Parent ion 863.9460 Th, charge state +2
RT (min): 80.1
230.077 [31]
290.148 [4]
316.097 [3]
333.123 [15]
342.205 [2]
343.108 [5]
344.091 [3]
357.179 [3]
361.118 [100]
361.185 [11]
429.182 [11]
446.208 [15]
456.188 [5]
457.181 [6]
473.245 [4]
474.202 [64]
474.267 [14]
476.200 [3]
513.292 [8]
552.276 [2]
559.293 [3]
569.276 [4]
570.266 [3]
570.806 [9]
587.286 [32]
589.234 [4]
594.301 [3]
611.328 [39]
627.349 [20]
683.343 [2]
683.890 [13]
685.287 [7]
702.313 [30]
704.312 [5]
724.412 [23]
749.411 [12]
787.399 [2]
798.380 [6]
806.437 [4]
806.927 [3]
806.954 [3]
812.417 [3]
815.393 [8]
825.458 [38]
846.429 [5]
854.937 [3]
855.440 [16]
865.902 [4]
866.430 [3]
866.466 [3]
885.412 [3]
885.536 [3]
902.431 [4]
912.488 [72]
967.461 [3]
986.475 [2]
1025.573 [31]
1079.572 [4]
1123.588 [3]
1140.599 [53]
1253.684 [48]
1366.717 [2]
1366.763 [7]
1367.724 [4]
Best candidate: DNMIIDISTLHLADR 99%
Elemental formula: C73H123N21O25S
Monoisotopic mass: 1725.8720 Da
Matched intensity: 92%
Bond coverage: 13 of 14
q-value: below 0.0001
Precursor neutral mass: 1725.877 Da
Matched peaks: y2 at 290.148, y3 at 361.185, y4 at 474.267, y5 at 611.328, y6 at 724.412, y7 at 825.458, y8 at 912.488, y9 at 1025.573, y9++ at 513.292, y10 at 1140.599, y10++ at 570.806, y11 at 1253.684, y11++ at 627.349, y12 at 1366.763, y12++ at 683.890, y13++ at 749.411, y14++ at 806.437, b2 at 230.077, b3 at 361.118, b4 at 474.202, b5 at 587.286, b6 at 702.313, b7 at 815.393, b8 at 902.431, b12 at 1366.717, y5-NH3 at 594.301, y10-NH3 at 1123.588, b3-H2O at 343.108, b3-NH3 at 344.091, b4-H2O at 456.188, b4-NH3 at 457.181, b5-H2O at 569.276, b5-NH3 at 570.266, b6-NH3 at 685.287, b7-NH3 at 798.380, b8-NH3 at 885.412, a3 at 333.123, a4 at 446.208, a5 at 559.293, a7 at 787.399, precursor-H2O++ at 854.937, precursor-NH3++ at 855.440, internal-IID at 342.205, internal-MIID at 473.245, b12 iso1 at 1367.724

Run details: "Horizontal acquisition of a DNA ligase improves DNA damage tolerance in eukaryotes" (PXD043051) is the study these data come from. Derived from Adineta vaga. Sample conditions: material: whole animal soluble protein extract. The sample was digested using trypsin. Data acquired on timsTOF Pro.